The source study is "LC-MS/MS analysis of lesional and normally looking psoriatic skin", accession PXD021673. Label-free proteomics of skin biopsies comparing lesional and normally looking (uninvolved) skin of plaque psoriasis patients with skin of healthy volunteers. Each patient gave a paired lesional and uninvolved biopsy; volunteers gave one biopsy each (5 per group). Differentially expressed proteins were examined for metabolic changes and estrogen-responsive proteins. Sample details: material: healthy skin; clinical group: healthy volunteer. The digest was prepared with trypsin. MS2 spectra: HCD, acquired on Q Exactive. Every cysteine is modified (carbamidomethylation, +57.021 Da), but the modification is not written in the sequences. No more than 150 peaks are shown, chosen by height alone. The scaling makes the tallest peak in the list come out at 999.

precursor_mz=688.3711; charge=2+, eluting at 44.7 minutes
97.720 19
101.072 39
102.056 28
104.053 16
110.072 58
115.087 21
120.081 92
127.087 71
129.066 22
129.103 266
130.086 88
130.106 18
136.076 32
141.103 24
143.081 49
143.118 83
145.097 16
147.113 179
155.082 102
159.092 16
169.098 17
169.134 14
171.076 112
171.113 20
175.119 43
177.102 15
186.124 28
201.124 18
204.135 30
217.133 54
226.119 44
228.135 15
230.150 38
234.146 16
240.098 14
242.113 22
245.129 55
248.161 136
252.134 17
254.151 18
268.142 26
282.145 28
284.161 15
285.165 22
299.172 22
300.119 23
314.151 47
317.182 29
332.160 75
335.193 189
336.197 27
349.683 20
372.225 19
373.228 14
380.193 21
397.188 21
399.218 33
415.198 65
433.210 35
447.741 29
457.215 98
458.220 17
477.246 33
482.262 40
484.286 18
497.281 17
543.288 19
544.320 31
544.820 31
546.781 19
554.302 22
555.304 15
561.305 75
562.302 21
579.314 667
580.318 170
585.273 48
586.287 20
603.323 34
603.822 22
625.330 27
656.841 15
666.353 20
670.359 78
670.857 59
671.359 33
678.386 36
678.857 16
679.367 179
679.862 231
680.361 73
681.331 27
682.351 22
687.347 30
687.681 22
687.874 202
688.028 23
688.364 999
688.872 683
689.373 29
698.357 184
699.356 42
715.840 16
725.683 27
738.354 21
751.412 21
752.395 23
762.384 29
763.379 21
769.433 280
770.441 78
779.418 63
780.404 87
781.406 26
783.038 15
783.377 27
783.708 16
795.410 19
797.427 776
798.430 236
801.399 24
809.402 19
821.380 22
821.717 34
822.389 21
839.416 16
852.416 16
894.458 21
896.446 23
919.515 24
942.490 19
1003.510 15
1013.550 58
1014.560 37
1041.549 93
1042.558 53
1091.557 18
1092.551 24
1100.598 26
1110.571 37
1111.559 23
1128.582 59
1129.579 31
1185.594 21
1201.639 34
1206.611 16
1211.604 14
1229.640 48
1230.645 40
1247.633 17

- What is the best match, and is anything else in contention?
  QRGDQLVPFSTK
Probability correct: 0.99

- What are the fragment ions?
  a1 at 101.07, imm. F at 120.08, y1-H2O at 129.10, y1-NH3 at 130.09, y1-H2O iso1 at 130.11, y1 at 147.11, int. PF-CO at 217.13, y2-H2O at 230.15, int. PF at 245.13, y2 at 248.16, b2-NH3 at 268.14, b2 at 285.17, int. PFS-H2O at 314.15, y3-H2O at 317.18, int. PFS at 332.16, y3 at 335.19, y3 iso1 at 336.20, b6 2+ at 349.68, b7 2+ at 399.22, int. PFST at 433.21, b8 2+ at 447.74, b4 at 457.22, b4 iso1 at 458.22, y4 at 482.26, y5-H2O at 561.31, y5 at 579.31, y5 iso1 at 580.32, b5 at 585.27, a6 at 670.36, a6 iso1 at 671.36, y6 at 678.39, prec-H2O 2+ at 679.37, prec-NH3 2+ at 679.86, prec-NH3 2+ iso1 at 680.36, b6-NH3 at 681.33, b6 at 698.36, b6 iso1 at 699.36, a7 at 769.43, a7 iso1 at 770.44, b7-H2O at 779.42, b7-NH3 at 780.40, b7-NH3 iso1 at 781.41, b7 at 797.43, b7 iso1 at 798.43, a9 at 1013.55, a9 iso1 at 1014.56, b9 at 1041.55, b9 iso1 at 1042.56, b10-H2O at 1110.57, b10-NH3 at 1111.56, b10 at 1128.58, b10 iso1 at 1129.58

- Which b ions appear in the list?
  b2, b4, b5, b6, b7, b8, b9 and b10.

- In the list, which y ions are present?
  y1, y2, y3, y4, y5 and y6.

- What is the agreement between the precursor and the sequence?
  The calculated m/z is 688.3701, so the error is +1.5 ppm.

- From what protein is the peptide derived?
  Transmembrane protein 43 (TMEM43, Q9BTV4), residues 267 to 278.